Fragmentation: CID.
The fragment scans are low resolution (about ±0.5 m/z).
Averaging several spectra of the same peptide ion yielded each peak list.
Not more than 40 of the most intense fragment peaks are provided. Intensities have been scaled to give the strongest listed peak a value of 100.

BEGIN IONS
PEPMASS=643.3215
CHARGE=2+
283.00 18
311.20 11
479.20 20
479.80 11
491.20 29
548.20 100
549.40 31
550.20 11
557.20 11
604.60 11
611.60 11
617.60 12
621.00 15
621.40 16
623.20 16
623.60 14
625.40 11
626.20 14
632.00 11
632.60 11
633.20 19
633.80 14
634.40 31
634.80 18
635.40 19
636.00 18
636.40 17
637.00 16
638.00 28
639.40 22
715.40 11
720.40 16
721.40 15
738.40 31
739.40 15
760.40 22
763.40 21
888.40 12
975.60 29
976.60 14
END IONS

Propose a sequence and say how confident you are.
FYSQLVGGQMR - confident, 99%

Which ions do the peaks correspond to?
548.20 -> y5 | 634.40 -> precursor-H2O++ | 738.40 -> b6 | 975.60 -> y9 | 491.20 -> y4 | 760.40 -> y7 | 639.40 -> b5 | 283.00 -> a2 | 621.40 -> b5-H2O | 720.40 -> b6-H2O | 739.40 -> b6 iso1 | 976.60 -> y9 iso1 | 888.40 -> y8 | 311.20 -> b2

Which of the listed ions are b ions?
b2, b5 and b6.

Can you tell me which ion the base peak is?
The signal at m/z 548.20 corresponds to y5, namely the last 5 residues (GGQMR), charge 1+.

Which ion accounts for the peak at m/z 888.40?
The peak at m/z 888.40 is assigned to y8, which represents the last 8 residues (QLVGGQMR), charge 1+.

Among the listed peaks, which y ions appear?
y4, y5, y7, y8 and y9.